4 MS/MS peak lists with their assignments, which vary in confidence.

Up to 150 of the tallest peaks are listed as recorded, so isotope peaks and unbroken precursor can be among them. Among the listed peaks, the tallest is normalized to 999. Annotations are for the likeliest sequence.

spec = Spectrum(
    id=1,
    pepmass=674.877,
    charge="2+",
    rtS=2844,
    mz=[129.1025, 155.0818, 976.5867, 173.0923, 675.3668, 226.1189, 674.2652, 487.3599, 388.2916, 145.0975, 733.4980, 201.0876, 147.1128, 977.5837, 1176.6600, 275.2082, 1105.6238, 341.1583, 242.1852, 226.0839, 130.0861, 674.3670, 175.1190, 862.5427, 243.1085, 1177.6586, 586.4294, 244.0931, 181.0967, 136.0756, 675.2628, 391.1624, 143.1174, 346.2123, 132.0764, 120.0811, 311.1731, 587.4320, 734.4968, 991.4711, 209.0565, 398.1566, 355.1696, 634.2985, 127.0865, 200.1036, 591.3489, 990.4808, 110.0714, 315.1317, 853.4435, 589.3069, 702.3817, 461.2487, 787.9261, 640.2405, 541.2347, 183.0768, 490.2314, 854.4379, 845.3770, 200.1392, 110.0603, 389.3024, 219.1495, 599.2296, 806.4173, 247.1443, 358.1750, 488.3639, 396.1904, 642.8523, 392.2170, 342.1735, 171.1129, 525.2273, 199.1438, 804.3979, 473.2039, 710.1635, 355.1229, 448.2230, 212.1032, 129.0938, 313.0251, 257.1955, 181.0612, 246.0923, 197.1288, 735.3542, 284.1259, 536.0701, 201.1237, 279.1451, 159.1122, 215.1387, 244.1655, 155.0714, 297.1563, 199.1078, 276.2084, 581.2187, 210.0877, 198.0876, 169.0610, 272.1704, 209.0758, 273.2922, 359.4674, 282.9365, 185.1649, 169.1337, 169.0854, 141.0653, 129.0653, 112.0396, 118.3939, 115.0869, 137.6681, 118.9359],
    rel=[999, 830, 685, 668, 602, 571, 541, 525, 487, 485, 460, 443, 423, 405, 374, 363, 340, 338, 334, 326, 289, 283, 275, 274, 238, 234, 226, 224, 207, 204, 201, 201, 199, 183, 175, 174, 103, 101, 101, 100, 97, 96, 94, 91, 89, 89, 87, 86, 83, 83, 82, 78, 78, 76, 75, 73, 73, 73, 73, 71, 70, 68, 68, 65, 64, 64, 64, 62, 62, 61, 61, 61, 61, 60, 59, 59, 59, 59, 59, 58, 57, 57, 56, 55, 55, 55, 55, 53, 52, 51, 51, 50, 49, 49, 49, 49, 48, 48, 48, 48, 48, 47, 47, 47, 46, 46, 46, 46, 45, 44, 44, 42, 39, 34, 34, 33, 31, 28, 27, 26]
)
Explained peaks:
mz,ion
120.08,imm F
129.10,y(1)-H2O
130.09,y(1)-NH3
145.10,a(2)
147.11,y(1)
155.08,b(2)-H2O
173.09,b(2)
183.08,AE-H2O internal
199.14,VV internal
201.09,AE internal
219.15,FV-CO internal
226.08,EN-H2O internal
226.12,b(3)-H2O
242.19,LK internal
244.09,EN internal
247.14,FV internal
257.20,y(2)-H2O
275.21,y(2)
276.21,y(2) M+1
315.13,AEN internal
346.21,FVV internal
388.29,y(3)
391.16,NEF internal
487.36,y(4)
488.36,y(4) M+1
490.23,NEFV internal
586.43,y(5)
587.43,y(5) M+1
599.23,b(6)-NH3
733.50,y(6)
734.50,y(6) M+1
845.38,b(8)-NH3
862.54,y(7)
976.59,y(8)
977.58,y(8) M+1
1105.62,y(9)
1176.66,y(10)
1177.66,y(10) M+1
Peptide call: ATAENEFVVLKK (85%); or TAAENEFVVLKK (10%)

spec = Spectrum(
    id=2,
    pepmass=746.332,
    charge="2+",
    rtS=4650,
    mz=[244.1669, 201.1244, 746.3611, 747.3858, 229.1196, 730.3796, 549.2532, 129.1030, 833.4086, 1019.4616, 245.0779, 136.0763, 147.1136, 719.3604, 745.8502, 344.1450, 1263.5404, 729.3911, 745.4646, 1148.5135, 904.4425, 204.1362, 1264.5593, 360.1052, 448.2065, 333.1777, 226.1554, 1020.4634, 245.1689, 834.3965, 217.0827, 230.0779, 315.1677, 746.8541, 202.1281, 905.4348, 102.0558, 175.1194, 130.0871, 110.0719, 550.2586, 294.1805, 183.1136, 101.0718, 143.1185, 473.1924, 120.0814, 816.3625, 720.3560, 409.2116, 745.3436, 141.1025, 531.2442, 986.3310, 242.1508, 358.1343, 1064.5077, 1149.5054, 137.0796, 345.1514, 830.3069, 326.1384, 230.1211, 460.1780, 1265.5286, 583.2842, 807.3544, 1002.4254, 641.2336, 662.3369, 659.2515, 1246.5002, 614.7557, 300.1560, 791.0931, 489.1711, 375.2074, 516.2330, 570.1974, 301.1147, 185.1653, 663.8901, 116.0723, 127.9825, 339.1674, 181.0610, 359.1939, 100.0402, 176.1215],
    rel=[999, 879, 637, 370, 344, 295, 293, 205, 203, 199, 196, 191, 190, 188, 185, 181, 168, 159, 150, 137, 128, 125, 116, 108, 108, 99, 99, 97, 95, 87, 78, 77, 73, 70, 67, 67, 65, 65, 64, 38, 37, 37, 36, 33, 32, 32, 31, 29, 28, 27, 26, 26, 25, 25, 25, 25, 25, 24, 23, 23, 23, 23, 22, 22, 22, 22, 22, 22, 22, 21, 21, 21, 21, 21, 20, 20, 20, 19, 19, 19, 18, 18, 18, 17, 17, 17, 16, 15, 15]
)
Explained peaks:
mz,ion
102.06,imm E
129.10,y(1)-H2O
130.09,y(1)-NH3
147.11,y(1)
201.12,a(2)
202.13,a(2) M+1
204.14,y(2)
217.08,TD internal
229.12,b(2)
230.12,b(2) M+1
245.08,DE internal
301.11,DAN internal
315.17,y(3)-H2O
326.14,b(3)-H2O
333.18,y(3)
344.15,b(3)
345.15,b(3) M+1
360.11,DED internal
448.21,y(4)
473.19,b(4)
531.24,y(5)-H2O
549.25,y(5)
550.26,y(5) M+1
570.20,b(5)-H2O
641.23,b(6)-H2O
659.25,b(6)
662.34,y(6)
719.36,y(7)
830.31,b(8)
833.41,y(8)
904.44,y(9)
1002.43,y(10)-NH3
1019.46,y(10)
1020.46,y(10) M+1
1148.51,y(11)
1246.50,y(12)-NH3
1263.54,y(12)
Peptide call: DLDEDANGITDEGK (99%)

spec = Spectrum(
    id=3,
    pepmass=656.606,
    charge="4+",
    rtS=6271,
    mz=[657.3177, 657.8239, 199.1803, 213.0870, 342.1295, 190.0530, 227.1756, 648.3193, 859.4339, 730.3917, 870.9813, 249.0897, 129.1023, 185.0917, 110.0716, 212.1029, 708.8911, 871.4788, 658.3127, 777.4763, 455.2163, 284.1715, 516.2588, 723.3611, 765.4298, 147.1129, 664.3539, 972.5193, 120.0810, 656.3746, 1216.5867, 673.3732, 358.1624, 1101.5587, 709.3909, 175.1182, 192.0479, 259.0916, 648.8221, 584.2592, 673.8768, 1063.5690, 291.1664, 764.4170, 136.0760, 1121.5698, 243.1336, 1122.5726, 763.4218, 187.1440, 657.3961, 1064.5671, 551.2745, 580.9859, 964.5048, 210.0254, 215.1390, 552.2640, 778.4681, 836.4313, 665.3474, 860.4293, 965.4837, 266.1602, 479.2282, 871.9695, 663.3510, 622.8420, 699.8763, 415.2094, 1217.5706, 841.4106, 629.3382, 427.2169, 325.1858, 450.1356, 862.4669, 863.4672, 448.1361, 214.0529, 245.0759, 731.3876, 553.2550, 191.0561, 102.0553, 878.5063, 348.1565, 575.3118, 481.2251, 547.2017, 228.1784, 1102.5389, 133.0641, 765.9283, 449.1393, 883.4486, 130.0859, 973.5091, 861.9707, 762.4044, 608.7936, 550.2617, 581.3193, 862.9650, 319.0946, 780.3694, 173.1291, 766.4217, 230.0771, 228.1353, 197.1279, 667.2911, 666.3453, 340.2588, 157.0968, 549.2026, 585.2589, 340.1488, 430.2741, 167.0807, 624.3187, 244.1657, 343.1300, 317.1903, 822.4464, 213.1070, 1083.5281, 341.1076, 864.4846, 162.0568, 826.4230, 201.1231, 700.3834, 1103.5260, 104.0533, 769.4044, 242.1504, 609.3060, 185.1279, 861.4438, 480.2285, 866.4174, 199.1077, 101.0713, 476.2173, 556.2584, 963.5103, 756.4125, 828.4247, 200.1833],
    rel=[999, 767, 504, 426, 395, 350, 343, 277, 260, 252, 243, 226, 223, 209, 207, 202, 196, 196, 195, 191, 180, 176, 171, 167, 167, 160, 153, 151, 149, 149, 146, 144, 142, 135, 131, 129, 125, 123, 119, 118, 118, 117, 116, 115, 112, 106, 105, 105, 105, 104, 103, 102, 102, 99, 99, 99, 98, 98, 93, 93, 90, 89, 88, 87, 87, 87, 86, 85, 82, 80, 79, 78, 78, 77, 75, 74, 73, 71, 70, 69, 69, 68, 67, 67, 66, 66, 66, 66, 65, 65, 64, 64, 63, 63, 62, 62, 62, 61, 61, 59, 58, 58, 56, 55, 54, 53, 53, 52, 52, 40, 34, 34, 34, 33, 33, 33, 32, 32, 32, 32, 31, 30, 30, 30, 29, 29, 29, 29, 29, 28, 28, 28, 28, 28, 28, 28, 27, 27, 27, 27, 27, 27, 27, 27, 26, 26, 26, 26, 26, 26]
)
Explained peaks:
mz,ion
102.06,imm E
110.07,imm H
175.12,y(1)
199.18,a(2)
200.18,a(2) M+1
227.18,b(2)
228.18,b(2) M+1
284.17,y(5)++
317.19,y(3)
325.19,PNL internal
340.26,b(3)
430.27,y(4)
580.99,y(17)+++
581.32,y(17)+++ M+1
622.84,y(12)++
664.35,y(13)-H2O++
673.37,y(13)++
673.88,y(13)++ M+1
699.88,y(14)-H2O++
700.38,y(14)-H2O++ M+1
708.89,y(14)++
709.39,y(14)++ M+1
756.41,y(15)-H2O++
765.43,y(15)++
765.93,y(15)++ M+1
769.40,b(7)
777.48,y(7)
822.45,y(16)++
861.97,y(17)-H2O++
862.47,y(17)-NH3++
862.97,y(17)-NH3++ M+1
863.47,y(17)-NH3++ M+2
866.42,b(8)-NH3
870.98,y(17)++
871.48,y(17)++ M+1
878.51,y(8)
883.45,b(8)
963.51,y(19)++
Peptide call: LLLENN[Deamidated]ANPNLATTAGHTPLHIAAR (35%); or LLLEN[Deamidated]NANPNLATTAGHTPLHIAAR (30%); or LLLENNAN[Deamidated]PNLATTAGHTPLHIAAR (30%)

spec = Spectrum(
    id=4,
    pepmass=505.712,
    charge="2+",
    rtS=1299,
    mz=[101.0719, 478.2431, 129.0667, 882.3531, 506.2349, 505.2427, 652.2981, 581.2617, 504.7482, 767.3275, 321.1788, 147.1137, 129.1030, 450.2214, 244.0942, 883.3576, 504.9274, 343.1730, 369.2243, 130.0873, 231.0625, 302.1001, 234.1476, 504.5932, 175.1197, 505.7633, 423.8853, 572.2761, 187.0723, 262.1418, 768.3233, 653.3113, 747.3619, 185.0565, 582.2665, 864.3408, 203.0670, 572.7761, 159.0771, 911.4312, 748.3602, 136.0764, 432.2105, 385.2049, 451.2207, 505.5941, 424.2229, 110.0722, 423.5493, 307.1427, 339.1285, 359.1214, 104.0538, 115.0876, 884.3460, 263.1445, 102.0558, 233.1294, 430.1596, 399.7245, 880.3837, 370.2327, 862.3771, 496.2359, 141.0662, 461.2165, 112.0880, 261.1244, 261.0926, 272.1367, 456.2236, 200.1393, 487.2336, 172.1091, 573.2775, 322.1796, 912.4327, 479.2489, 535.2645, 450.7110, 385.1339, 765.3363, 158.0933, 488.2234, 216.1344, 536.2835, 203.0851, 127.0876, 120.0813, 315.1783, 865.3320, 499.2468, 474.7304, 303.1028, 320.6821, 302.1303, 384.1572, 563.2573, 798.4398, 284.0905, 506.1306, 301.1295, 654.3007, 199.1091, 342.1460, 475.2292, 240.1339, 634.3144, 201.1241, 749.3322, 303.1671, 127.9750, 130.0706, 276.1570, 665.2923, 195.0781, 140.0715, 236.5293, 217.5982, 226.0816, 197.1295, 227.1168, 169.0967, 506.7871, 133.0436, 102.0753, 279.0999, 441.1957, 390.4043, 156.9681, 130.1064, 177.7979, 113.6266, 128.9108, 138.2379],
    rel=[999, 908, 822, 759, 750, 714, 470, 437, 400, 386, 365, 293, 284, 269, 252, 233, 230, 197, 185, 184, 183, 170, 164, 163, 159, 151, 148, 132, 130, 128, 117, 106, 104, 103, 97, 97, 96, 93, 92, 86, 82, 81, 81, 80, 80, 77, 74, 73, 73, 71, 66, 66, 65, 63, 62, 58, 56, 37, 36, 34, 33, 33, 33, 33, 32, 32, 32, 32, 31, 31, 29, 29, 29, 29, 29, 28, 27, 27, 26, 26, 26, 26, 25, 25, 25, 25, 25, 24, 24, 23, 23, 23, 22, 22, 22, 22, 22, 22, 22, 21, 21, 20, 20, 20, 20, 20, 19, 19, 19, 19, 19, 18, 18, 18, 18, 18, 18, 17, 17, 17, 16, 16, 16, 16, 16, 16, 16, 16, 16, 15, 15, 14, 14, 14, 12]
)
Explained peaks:
mz,ion
101.07,a(2)
102.06,imm E
102.08,a(2) M+1
104.05,imm M
129.07,b(2)
129.10,y(1)-H2O
130.07,b(2) M+1
130.09,y(1)-NH3
130.11,y(1)-H2O M+1
147.11,y(1)
159.08,AD-CO internal
187.07,AD internal
203.07,DD-CO internal
203.09,AM internal
216.13,y(2)-H2O
226.08,b(3)-H2O
231.06,DD internal
234.15,y(2)
244.09,b(3)
261.09,ME internal
302.10,ADD internal
303.10,ADD internal M+1
303.17,y(3)-H2O
321.18,y(3)
322.18,y(3) M+1
359.12,b(4)
430.16,b(5)
432.21,y(4)-H2O
450.22,y(4)
451.22,y(4) M+1
563.26,y(5)-H2O
581.26,y(5)
582.27,y(5) M+1
652.30,y(6)
767.33,y(7)
864.34,y(8)-H2O
865.33,y(8)-NH3
882.35,y(8)
883.36,y(8) M+1
Peptide call: GADDAMESSK (99%)

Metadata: organism=Homo sapiens. Cleavage enzyme: trypsin. The peptide ions were fragmented by HCD.